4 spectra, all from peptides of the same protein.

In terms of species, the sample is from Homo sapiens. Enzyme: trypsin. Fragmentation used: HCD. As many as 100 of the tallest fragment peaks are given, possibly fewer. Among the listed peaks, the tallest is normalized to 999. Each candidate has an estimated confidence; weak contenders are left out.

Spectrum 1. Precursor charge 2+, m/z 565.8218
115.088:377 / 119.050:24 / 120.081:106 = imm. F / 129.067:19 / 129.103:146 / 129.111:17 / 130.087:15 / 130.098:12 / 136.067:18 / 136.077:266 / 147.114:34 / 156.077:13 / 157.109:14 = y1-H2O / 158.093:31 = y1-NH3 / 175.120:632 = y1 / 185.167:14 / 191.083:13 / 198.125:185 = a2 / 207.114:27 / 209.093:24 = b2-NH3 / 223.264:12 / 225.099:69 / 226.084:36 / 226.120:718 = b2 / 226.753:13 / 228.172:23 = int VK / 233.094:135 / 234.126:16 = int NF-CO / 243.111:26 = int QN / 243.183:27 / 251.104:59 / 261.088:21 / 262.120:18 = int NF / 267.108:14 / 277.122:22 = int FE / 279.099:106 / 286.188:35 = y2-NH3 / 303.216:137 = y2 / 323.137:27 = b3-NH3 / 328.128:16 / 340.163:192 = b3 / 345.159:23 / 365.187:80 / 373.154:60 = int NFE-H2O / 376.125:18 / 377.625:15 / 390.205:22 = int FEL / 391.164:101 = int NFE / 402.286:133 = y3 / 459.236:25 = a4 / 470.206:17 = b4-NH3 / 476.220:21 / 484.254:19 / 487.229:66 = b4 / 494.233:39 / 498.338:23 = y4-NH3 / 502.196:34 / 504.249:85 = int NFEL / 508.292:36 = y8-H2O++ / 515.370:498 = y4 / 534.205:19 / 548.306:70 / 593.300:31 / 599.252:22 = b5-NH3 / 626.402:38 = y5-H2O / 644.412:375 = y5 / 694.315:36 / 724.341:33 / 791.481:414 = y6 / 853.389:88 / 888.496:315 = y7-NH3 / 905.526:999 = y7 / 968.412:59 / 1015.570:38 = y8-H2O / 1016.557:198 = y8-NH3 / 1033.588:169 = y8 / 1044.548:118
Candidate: PQNFELVKR
Confidence: 99%

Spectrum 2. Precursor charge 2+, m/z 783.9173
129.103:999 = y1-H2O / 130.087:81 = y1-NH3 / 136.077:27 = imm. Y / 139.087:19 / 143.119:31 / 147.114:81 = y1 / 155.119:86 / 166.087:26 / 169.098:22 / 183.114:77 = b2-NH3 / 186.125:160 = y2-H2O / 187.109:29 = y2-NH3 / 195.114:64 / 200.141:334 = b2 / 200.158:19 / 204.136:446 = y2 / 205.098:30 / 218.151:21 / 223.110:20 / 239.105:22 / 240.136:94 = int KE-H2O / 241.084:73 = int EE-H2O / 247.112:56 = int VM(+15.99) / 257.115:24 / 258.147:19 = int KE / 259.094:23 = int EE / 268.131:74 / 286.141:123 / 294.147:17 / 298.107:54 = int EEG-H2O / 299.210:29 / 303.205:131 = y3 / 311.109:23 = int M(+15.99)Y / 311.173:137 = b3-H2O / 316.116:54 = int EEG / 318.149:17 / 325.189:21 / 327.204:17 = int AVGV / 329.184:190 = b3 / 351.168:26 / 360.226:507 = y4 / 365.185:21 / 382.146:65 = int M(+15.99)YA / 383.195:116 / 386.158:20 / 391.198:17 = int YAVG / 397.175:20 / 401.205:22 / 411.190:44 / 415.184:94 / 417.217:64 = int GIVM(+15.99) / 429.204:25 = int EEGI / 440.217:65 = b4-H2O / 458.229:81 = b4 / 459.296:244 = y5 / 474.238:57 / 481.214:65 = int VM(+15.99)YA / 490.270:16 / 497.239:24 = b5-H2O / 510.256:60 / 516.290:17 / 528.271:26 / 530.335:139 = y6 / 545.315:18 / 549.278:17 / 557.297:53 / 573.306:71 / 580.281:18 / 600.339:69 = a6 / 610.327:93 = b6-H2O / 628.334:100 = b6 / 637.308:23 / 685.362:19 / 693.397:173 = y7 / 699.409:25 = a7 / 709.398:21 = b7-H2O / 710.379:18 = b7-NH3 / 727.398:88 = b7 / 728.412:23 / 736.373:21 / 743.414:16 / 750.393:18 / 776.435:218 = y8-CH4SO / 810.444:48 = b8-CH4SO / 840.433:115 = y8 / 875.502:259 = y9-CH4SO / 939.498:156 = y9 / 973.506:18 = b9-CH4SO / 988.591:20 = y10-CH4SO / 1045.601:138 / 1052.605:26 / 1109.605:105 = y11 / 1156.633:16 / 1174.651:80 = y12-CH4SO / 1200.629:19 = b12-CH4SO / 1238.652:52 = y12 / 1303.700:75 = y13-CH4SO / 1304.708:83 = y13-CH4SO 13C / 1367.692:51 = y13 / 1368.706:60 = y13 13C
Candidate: AKEEGIVM(+15.99)YAVGVGK
Confidence: 99%

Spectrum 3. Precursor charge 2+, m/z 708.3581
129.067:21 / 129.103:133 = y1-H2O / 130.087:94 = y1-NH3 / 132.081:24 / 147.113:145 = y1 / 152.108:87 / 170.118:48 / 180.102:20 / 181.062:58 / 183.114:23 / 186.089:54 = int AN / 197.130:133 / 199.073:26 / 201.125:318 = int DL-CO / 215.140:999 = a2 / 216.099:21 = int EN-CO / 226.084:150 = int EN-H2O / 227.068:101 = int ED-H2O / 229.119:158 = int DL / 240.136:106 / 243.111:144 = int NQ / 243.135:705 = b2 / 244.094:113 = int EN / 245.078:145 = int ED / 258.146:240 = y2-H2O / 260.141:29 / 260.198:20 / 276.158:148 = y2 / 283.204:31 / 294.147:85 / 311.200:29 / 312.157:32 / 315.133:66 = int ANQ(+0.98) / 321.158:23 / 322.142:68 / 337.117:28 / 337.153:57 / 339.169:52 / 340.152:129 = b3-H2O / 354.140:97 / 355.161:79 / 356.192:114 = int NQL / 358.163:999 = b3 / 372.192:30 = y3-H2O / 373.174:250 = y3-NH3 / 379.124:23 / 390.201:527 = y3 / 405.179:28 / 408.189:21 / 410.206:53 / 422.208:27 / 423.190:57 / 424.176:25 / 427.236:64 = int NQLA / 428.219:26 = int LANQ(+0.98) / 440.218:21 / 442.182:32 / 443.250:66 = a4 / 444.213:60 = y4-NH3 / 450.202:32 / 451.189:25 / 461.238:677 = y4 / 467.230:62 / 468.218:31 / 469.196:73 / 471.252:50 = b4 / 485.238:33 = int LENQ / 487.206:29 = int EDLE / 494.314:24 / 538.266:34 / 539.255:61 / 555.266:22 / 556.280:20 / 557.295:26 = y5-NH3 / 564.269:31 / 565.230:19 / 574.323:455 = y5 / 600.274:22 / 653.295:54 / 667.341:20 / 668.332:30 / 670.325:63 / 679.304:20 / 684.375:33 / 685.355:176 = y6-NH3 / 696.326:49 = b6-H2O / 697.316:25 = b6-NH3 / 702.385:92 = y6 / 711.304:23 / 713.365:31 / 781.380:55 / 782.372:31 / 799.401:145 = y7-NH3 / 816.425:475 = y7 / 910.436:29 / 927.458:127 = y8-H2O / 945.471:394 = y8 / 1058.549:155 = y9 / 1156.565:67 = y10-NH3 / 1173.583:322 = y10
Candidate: LEDLENQLANQ(+0.98)K
Confidence: 99%

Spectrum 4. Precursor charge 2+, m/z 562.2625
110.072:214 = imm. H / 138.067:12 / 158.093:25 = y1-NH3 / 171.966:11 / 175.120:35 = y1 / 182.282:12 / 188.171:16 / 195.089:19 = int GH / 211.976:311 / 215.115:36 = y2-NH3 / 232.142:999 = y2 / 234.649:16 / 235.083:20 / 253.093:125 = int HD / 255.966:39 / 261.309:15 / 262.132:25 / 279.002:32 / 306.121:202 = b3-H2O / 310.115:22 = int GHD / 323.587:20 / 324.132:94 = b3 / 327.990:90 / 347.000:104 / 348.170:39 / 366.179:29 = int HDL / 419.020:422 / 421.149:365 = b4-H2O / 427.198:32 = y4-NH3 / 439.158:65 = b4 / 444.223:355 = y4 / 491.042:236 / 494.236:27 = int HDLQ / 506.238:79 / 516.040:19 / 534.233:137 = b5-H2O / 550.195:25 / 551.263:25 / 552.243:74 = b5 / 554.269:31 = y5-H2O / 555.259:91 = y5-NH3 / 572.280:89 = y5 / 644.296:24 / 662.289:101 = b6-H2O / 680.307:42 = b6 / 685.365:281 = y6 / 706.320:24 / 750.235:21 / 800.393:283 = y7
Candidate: EGHDLQPDGR
Confidence: 99%

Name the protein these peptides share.
Matrilin-4 (MATN4, O95460).

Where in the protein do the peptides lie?
EGHDLQPDGR (325-334), PQNFELVKR (399-407), AKEEGIVMYAVGVGK (513-527), LEDLENQLANQK (611-622).

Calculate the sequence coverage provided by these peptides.
46 of the 622 residues, or 7%.